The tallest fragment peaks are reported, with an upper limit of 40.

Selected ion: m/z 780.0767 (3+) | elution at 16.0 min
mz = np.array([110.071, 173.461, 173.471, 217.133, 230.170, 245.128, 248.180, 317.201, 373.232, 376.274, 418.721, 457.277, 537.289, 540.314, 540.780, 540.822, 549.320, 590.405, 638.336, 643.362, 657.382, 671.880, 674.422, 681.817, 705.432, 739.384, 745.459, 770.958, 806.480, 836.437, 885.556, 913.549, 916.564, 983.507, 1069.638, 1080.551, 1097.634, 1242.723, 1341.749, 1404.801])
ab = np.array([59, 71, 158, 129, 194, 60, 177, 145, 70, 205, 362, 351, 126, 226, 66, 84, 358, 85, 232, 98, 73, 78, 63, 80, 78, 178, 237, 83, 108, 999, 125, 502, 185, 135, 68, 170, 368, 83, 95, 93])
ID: [TMT6plex]-YDC[Carbamidomethyl]SIQTHQAVTN[Deamidated]TLK[TMT6plex] (favoured)
Interpreted peaks:
376.274: y1 +K[TMT6plex]
590.405: y3 +TL
705.432: y4 +N[Deamidated]
806.480: y5 +T
671.880: y10++
681.817: b9++
110.071: immonium H
230.170: intact tag

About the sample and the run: The sample originates from Thermochaetoides thermophila. Digestion of the proteins employed trypsin. Mass spectrometer: Q Exactive Plus. Fragmentation method: HCD.